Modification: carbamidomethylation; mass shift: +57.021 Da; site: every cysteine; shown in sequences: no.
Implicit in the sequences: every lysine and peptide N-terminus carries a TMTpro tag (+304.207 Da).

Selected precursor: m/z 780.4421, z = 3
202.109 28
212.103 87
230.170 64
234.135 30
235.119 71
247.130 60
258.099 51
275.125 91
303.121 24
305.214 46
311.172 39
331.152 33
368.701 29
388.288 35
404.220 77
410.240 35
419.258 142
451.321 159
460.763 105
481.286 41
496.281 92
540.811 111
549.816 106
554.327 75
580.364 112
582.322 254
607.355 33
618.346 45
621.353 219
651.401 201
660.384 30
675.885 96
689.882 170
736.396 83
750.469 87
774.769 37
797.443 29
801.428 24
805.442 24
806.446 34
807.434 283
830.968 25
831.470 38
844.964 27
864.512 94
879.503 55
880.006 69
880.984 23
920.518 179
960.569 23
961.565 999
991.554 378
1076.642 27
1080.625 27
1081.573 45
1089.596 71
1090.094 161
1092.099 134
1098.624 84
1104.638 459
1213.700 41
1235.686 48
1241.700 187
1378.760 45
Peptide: NYPGAIAIHHPNVAEK (confidence 99%)
Modifications: only the fixed ones | Monoisotopic mass: 2338.3043 Da | Precursor mass error: +0.1 ppm | Intensity explained: 79% | Cleavages seen: 14 of 15 | Species: Achromobacter lyticus | Order not fixed by the main ion series: P3-G4
Annotation:
202.109 28 ?
212.103 87 int(PN)
230.170 64 ?
234.135 30 ?
235.119 71 int(HP)
247.130 60 int(HH-CO)
258.099 51 ?
275.125 91 int(HH)
303.121 24 ?
305.214 46 tag ion
311.172 39 int(PNV)
331.152 33 ?
368.701 29 ?
388.288 35 ?
404.220 77 ?
410.240 35 int(PGAIA)
419.258 142 b1
451.321 159 y1
460.763 105 ?
481.286 41 y6++
496.281 92 ?
540.811 111 y7-H2O++
549.816 106 y7++
554.327 75 a2
580.364 112 y2
582.322 254 b2
607.355 33 ?
618.346 45 y8++
621.353 219 b9++
651.401 201 y3
660.384 30 ?
675.885 96 ?
689.882 170 b10++
736.396 83 b4
750.469 87 y4
774.769 37 p-NH3+++
797.443 29 ?
801.428 24 ?
805.442 24 ?
806.446 34 ?
807.434 283 b5
830.968 25 ?
831.470 38 ?
844.964 27 b13++
864.512 94 y5
879.503 55 y14++
880.006 69 y14++ M+1
880.984 23 ?
920.518 179 b6
960.569 23 ?
961.565 999 y6
991.554 378 b7
1076.642 27 a8
1080.625 27 ?
1081.573 45 ?
1089.596 71 ?
1090.094 161 ?
1092.099 134 ?
1098.624 84 y7
1104.638 459 b8
1213.700 41 a9
1235.686 48 y8
1241.700 187 b9
1378.760 45 b10

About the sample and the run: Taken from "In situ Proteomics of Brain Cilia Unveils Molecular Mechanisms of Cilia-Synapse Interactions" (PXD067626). Source species: Mus musculus. Experimental condition: extract: streptavidin-enriched biotinylated proteins; fraction: fraction 7. Peptides were produced with trypsin as the protease. Ions fragmented via HCD.